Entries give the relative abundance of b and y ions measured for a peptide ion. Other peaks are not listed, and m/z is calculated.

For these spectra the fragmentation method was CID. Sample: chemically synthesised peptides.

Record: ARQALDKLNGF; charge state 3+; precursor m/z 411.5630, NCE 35
166.086 = 38 <y1>
178.606 = 1 <b3^2>
214.124 = 9 <b4^2>
223.108 = 13 <y2>
228.146 = 4 <b2>
270.666 = 100 <b5^2>
289.668 = 1 <y5^2>
328.180 = 22 <b6^2>
337.151 = 4 <y3>
347.182 = 6 <y6^2>
356.204 = 12 <b3>
392.227 = 5 <b7^2>
403.724 = 20 <y7^2>
427.241 = 41 <b4>
439.243 = 1 <y8^2>
448.769 = 11 <b8^2>
450.235 = 3 <y4>
503.272 = 1 <y9^2>
505.791 = 28 <b9^2>
534.301 = 94 <b10^2>
540.325 = 9 <b5>
578.330 = 6 <y5>
581.322 = 1 <y10^2>
655.352 = 4 <b6>
693.357 = 39 <y6>
783.447 = 1 <b7>
806.441 = 2 <y7>
877.478 = 1 <y8>

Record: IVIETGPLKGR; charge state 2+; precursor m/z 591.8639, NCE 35
175.119 = 6 <y1>
213.160 = 18 <b2>
232.140 = 6 <y2>
314.200 = 3 <y6^2>
326.244 = 8 <b3>
360.235 = 6 <y3>
364.724 = 13 <y7^2>
429.246 = 11 <y8^2>
455.286 = 7 <b4>
473.319 = 4 <y4>
476.297 = 3 <b9^2>
485.788 = 100 <y9^2>
504.808 = 3 <b10^2>
535.322 = 22 <y10^2>
556.334 = 14 <b5>
570.372 = 47 <y5>
613.356 = 4 <b6>
627.394 = 40 <y6>
710.408 = 3 <b7>
728.441 = 51 <y7>
823.492 = 4 <b8>
857.484 = 31 <y8>
951.587 = 2 <b9>
970.568 = 32 <y9>
1008.609 = 5 <b10>
1069.636 = 1 <y10>

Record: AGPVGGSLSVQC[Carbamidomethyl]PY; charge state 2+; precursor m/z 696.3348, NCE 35
226.119 = 1 <b3>
279.134 = 85 <y2>
325.187 = 5 <b4>
382.208 = 1 <b5>
439.165 = 27 <y3>
439.230 = 27 <b6>
526.262 = 3 <b7>
567.223 = 21 <y4>
639.346 = 14 <b8>
666.292 = 7 <y5>
726.378 = 5 <b9>
753.324 = 13 <y6>
825.446 = 32 <b10>
866.408 = 3 <y7>
953.440 = 40 <y8>
953.505 = 40 <b11>
1010.461 = 2 <y9>
1067.483 = 20 <y10>
1113.536 = 100 <b12>
1166.551 = 1 <y11>
1210.589 = 1 <b13>

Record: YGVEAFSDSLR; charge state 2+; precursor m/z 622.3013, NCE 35
175.119 = 1 <y1>
221.092 = 14 <b2>
288.203 = 2 <y2>
289.151 = 1 <y5^2>
320.160 = 16 <b3>
375.235 = 10 <y3>
398.203 = 1 <y7^2>
449.203 = 19 <b4>
462.725 = 1 <y8^2>
490.262 = 16 <y4>
512.259 = 11 <y9^2>
520.240 = 20 <b5>
540.770 = 1 <y10^2>
577.294 = 61 <y5>
667.309 = 15 <b6>
724.362 = 100 <y6>
754.341 = 3 <b7>
795.400 = 79 <y7>
869.368 = 6 <b8>
924.442 = 71 <y8>
956.400 = 1 <b9>
1023.511 = 7 <y9>
1069.484 = 2 <b10>
1080.532 = 6 <y10>

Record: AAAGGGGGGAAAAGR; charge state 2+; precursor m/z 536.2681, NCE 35
175.119 = 4 <y1>
214.119 = 3 <b3>
232.140 = 11 <y2>
271.140 = 3 <b4>
303.178 = 18 <y3>
315.670 = 1 <y8^2>
328.162 = 6 <b5>
344.180 = 4 <y9^2>
374.215 = 19 <y4>
385.183 = 13 <b6>
401.202 = 2 <y11^2>
429.712 = 25 <y12^2>
442.204 = 11 <b7>
445.252 = 25 <y5>
465.231 = 100 <y13^2>
499.226 = 11 <b8>
500.750 = 19 <y14^2>
516.289 = 26 <y6>
556.247 = 5 <b9>
573.310 = 15 <y7>
627.284 = 16 <b10>
630.332 = 23 <y8>
687.353 = 22 <y9>
698.322 = 17 <b11>
744.375 = 26 <y10>
769.359 = 8 <b12>
801.396 = 21 <y11>
840.396 = 8 <b13>
858.418 = 24 <y12>
897.417 = 3 <b14>
929.455 = 6 <y13>

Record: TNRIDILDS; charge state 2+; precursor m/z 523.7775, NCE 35
216.098 = 1 <b2>
221.077 = 17 <y2>
243.145 = 1 <b4^2>
300.659 = 1 <b5^2>
334.161 = 8 <y3>
357.201 = 3 <b6^2>
372.199 = 3 <b3>
413.743 = 8 <b7^2>
416.232 = 1 <y7^2>
447.245 = 3 <y4>
471.256 = 100 <b8^2>
485.283 = 5 <b4>
562.272 = 2 <y5>
600.310 = 8 <b5>
675.356 = 2 <y6>
713.394 = 30 <b6>
826.478 = 50 <b7>
831.457 = 1 <y7>
941.505 = 4 <b8>
945.500 = 1 <y8>